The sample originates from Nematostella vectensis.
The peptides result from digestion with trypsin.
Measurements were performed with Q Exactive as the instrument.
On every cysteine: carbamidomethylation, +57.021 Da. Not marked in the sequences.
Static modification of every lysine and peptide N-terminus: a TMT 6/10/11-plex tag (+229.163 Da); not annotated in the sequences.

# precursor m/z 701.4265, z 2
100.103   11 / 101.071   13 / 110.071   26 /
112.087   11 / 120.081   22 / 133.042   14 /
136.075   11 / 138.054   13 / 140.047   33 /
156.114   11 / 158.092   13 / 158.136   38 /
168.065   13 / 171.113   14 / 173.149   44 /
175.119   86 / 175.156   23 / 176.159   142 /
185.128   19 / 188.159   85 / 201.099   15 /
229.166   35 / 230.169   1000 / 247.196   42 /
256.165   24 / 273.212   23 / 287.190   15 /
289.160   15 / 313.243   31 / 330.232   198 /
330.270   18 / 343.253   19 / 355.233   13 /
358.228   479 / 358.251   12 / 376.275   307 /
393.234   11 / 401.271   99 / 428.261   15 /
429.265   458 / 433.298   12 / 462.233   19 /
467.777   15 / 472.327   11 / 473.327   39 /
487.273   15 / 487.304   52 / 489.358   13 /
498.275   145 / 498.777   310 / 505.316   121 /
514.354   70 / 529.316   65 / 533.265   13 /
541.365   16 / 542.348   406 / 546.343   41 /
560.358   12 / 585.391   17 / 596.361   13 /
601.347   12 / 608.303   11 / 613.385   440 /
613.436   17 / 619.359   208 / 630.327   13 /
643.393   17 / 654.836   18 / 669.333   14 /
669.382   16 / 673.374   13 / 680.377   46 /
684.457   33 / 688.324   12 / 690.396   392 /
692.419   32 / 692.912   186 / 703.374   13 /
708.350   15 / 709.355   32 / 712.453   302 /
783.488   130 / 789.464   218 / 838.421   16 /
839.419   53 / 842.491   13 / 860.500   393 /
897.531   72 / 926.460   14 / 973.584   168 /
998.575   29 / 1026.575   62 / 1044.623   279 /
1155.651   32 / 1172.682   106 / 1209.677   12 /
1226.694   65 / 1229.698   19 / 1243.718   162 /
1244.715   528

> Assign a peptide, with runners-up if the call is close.
QAIAVANEK
Conf.: 99%
Also possible: none found

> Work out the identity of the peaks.
immonium Q 101.07, AV internal 171.11, AI internal 185.13, intact tag 230.17, AIA internal 256.17, a1+ 330.23, AIAV internal 355.23, b1+ 358.23, y1+ 376.28, a2+ 401.27, b2+ 429.27, y2-H2O+ 487.30, y2+ 505.32, a3+ 514.35, b3+ 542.35, a4+ 585.39, b4-NH3+ 596.36, y3-H2O+ 601.35, b4+ 613.39, y3+ 619.36, y4-NH3+ 673.37, a5+ 684.46, y4+ 690.40, parent-H2O++ 692.42, parent-NH3++ 692.91, b5+ 712.45, b6+ 783.49, y5+ 789.46, y6-H2O+ 842.49, y6+ 860.50, b7+ 897.53, y7+ 973.58, a8+ 998.58, b8+ 1026.58, y8+ 1044.62

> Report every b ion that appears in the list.
b1, b2, b3, b4, b5, b6, b7 and b8.